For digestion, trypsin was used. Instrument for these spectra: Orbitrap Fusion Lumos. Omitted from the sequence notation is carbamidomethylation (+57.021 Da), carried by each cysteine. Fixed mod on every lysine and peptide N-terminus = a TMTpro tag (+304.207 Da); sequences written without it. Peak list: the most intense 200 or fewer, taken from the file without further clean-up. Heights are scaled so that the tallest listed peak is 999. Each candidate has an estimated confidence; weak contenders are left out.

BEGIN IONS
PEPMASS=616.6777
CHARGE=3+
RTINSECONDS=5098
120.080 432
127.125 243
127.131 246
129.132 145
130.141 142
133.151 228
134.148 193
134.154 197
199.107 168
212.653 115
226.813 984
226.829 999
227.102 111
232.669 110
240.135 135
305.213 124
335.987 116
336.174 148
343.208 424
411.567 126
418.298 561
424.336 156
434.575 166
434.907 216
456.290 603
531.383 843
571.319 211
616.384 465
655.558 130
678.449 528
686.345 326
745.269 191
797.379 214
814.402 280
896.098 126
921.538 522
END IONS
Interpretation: ILFAGDLQDDLPAR (prob. 0.99)
Modified residues: only the fixed ones | Monoisotopic mass: 1847.0114 Da | Error: -0.0 ppm | Intensity explained: 59% | Bonds covered: 9 of 13 | Measured neutral mass: 1847.011 Da | Order not shown by the fragments: A4-D6, P12-R14
Peak annotations:
531.38,b2
456.29,y4
418.30,b1
678.45,b3
921.54,b6
120.08,imm F
343.21,y3
686.35,y6
814.40,y7
127.13,reporter ion
127.13,reporter ion
133.15,reporter ion
797.38,y7-NH3
571.32,y5
134.15,reporter ion
134.15,reporter ion
129.13,reporter ion
130.14,reporter ion
305.21,whole tag